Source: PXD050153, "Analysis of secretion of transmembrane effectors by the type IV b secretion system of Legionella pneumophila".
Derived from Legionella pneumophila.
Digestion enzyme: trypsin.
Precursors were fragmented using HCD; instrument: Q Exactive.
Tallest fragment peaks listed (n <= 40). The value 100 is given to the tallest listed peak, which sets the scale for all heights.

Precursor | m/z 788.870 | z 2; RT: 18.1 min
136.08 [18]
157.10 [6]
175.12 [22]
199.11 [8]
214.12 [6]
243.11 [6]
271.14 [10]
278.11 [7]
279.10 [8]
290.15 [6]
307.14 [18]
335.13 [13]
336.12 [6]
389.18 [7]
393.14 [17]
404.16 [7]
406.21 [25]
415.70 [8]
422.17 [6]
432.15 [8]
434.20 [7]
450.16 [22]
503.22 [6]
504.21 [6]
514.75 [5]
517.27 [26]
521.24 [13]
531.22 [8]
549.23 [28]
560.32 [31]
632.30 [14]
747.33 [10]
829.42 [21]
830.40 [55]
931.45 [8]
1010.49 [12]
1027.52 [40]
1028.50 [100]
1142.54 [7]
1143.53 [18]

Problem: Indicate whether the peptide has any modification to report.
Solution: No modifications to list.

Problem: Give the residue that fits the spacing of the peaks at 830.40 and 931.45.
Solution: Observed difference: 101.05. Matching residue: threonine (T). Residue mass: 101.05.

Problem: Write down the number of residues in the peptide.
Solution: Residues: 15.

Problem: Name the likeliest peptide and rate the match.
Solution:
1. VGGGYDPTPTNDIDR - firm

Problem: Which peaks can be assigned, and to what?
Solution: {"y9": 1028.50, "y7": 830.40, "b6": 549.23, "a5": 406.21, "y1": 175.12, "imm. Y": 136.08, "y10": 1143.53, "internal GGYD": 393.14, "y5": 632.30, "internal GGGY": 335.13, "a6": 521.24, "y9-H2O": 1010.49, "b4": 271.14, "b8": 747.33, "internal PT": 199.11, "y8": 931.45, "internal YD": 279.10, "b6-H2O": 531.22, "y7++": 415.70, "b5": 434.20, "internal GGY": 278.11, "b3": 214.12, "internal GYD": 336.12, "y2": 290.15, "b2": 157.10, "y9++": 514.75}

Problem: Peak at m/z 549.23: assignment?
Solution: Peak at m/z 549.23, assigned b6: the first 6 residues (VGGGYD), charge 1+.

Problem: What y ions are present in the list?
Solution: y1, y2, y5, y7, y8, y9 and y10.

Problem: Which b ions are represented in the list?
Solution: b2, b3, b4, b5, b6 and b8.